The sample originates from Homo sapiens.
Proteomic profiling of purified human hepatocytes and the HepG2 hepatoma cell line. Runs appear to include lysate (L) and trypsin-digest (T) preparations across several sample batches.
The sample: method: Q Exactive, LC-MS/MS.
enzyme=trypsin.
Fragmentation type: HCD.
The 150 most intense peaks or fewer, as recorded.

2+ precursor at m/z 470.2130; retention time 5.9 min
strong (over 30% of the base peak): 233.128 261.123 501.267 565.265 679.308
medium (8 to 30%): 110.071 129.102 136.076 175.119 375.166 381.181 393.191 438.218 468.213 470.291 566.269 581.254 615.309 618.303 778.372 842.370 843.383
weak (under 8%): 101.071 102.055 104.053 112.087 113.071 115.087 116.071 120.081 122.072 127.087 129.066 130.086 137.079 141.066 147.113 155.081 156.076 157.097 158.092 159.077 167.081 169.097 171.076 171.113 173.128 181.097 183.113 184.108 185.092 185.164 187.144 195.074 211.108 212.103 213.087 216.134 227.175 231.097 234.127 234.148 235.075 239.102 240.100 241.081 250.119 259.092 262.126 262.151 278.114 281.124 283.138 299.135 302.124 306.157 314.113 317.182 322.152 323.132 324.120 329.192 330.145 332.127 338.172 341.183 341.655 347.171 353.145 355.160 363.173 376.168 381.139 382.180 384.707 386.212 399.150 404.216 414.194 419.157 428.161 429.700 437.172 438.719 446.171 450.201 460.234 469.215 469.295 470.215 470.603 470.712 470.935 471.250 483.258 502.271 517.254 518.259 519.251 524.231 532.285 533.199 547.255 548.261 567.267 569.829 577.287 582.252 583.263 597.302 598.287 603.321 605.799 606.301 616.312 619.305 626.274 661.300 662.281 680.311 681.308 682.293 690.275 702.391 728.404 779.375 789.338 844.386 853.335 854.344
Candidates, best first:
  PYNPSM(+15.99)SK [highly likely, 90%]
PTMs: oxidation on M6; Formula: C40H62N10O14S; Theoretical neutral mass: 938.4168 Da; Error: -5.7 ppm; Intensity explained: 64%; Taxon: Homo sapiens; Precursor neutral mass: 938.411 Da
Peak labels: y1 (147.11) | y2 (234.15) | y3 (381.18) | y4 (468.21) | y5 (565.27) | y5++ (283.14) | y6 (679.31) | y7 (842.37) | b2 (261.12) | b3 (375.17) | y1-H2O (129.10) | y1-NH3 (130.09) | y2-H2O (216.13) | y3-CH4SO (317.18) | y3-H2O (363.17) | y4-CH4SO (404.22) | y4-H2O (450.20) | y5-CH4SO (501.27) | y5-H2O (547.26) | y6-CH4SO (615.31) | y6-H2O (661.30) | y6-NH3 (662.28) | y7-CH4SO (778.37) | a2 (233.13) | a3 (347.17) | precursor-CH4SO++ (438.22) | precursor++ (470.22) | int PS-CO (157.10) | int PS-H2O (167.08) | int NP-CO (184.11) | int PS (185.09) | int NP (212.10) | int SM(+15.99) (235.08) | int YN-CO (250.12) | int YN (278.11) | int NPS-H2O (281.12) | int NPS (299.14) | int PSM(+15.99) (332.13) | int PSM(+15.99)S (419.16) | int NPSM(+15.99) (446.17) | immonium M (104.05) | immonium Y (136.08) | immonium Y isotope (137.08) | b2 isotope (262.13) | b3 isotope (376.17) | y3 isotope (382.18) | precursor-CH4SO++ isotope (438.72) | y4 isotope (469.22) | y5-CH4SO isotope (502.27) | y5-H2O isotope (548.26) | y5 isotope (566.27) | y6-CH4SO isotope (616.31) | y6 isotope (680.31) | y6 2nd isotope (681.31) | y7-CH4SO isotope (779.38)